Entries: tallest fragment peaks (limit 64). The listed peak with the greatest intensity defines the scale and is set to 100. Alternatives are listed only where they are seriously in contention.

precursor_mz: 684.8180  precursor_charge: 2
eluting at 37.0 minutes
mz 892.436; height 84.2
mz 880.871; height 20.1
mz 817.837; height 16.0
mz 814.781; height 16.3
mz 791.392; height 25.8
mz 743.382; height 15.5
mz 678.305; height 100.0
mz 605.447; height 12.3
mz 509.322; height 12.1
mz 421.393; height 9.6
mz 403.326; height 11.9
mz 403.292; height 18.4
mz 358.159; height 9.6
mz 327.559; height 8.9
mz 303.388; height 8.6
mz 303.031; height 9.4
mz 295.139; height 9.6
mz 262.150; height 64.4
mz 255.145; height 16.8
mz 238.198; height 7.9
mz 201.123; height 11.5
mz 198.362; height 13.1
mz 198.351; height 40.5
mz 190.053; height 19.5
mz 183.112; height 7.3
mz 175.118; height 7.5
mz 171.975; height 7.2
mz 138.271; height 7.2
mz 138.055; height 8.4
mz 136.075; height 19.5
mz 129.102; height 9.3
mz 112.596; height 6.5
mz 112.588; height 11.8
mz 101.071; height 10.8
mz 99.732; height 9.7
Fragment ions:
- 175.118: y1 +R
- 262.150: y2 +S
- 678.305: y6
- 791.392: y7 +L
- 892.436: y8 +T
- 201.123: b2 +LS
- 183.112: b2-H2O
Possible sequences:
1. LSEM[Oxidation]TLSVDDSR (0.99)
Calculated mass: 1367.6239 Da | Mass error: -1.8 ppm | Share of listed intensity explained: 45% | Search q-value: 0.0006 | Taxon: Schistosoma mansoni

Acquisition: Taxon: Schistosoma mansoni. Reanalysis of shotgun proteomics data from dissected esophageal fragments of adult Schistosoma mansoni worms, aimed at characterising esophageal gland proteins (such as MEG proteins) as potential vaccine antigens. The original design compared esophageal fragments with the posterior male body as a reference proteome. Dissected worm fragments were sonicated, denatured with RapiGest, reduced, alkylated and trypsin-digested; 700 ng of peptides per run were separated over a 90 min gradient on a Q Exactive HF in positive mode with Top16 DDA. Sample conditions: material: esophageal fragment of adult worm; time: adult, 45 days after mouse infection. The sample was digested using trypsin. Acquired on Q Exactive HF.